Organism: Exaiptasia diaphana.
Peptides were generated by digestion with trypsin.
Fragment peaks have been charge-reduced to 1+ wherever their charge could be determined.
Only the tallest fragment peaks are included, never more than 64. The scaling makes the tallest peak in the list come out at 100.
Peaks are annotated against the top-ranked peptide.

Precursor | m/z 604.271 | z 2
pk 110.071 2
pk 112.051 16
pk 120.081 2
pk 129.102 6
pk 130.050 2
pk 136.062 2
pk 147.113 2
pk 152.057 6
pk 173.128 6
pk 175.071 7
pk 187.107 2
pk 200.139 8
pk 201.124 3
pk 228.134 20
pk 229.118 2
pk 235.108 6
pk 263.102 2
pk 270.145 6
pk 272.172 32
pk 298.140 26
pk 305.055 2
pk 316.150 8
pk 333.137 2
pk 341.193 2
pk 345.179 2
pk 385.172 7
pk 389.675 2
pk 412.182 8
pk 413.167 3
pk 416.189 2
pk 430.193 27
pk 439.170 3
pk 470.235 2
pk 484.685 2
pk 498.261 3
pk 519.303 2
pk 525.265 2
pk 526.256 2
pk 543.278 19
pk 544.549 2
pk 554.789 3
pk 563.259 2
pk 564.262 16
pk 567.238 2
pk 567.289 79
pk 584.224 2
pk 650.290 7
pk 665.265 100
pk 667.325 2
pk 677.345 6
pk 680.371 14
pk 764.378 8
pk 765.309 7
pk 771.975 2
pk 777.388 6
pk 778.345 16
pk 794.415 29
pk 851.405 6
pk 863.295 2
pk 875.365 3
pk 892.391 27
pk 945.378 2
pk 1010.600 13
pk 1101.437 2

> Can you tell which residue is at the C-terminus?
R, that is, arginine.

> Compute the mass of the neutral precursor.
The m/z less the proton mass (1.00728), all multiplied by 2, is 1206.527 Da.

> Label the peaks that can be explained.
int. SL-CO	173.128
a_2	175.071
int. LN-CO	200.139
int. SL	201.124
int. LN	228.134
y_2	272.172
b_3-H2O	298.140
b_3	316.150
y_5++	333.137
y_3-H3PO4	341.193
y_6++	389.675
b_4-H2O	412.182
b_4-NH3	413.167
b_4	430.193
y_3	439.170
y_4-H3PO4	470.235
b_5-H2O	525.265
b_5-NH3	526.256
b_5	543.278
y_5-H3PO4	567.289
y_5	665.265
y_6-H3PO4	680.371
y_6	778.345
y_7-H3PO4	794.415
y_7-NH3	875.365
y_7	892.391

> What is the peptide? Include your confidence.
1. DSLNLPES[+79.9663]PR: near certain, 99%

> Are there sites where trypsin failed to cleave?
Zero.

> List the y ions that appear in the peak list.
y2, y3, y5, y6 and y7.

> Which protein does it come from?
Uncharacterized protein (A0A913WUC3), residues 156 to 165 (other genes whose proteins hold it: 4).

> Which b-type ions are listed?
b3, b4 and b5.